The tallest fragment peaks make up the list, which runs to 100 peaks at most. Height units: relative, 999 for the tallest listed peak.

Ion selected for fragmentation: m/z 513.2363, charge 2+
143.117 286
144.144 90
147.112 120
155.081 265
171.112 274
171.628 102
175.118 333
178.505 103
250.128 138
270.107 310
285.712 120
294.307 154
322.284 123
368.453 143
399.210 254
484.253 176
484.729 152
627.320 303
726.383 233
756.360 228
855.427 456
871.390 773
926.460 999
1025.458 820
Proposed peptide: GPDEDLSHR 0.99
PTMs: none
Elemental formula: C41H64N14O17
Matched intensity: 49%
Bond coverage: 6 of 8
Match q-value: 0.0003
Protein match: Putative divalent cation/proton antiporter TMEM165 (TMEM165, Q9HC07)
Organism: Homo sapiens
Cleavage: one end was not made by the enzyme
Annotated peaks: 1025.458 prec | 871.390 y7 | 175.118 y1 | 270.107 b3 | 627.320 y5 | 155.081 b2 | 399.210 y3 | 756.360 y6 | 484.729 y8 2+

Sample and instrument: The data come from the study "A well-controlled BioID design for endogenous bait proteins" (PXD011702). Sampled organism(s): Homo sapiens. Sample conditions: strain: HCT116; material: cells; treatment: doxorubicin and biotin; dose: doxorubicin 1 µM; biotin 50 µM; time: 24 h; medium: McCoy's 5A with dialyzed FBS; extract: streptavidin enrichment of biotinylated proteins. Digestion enzyme: trypsin. The instrument was Q Exactive. Fragments with a clear isotope pattern were recalculated as singly charged ions.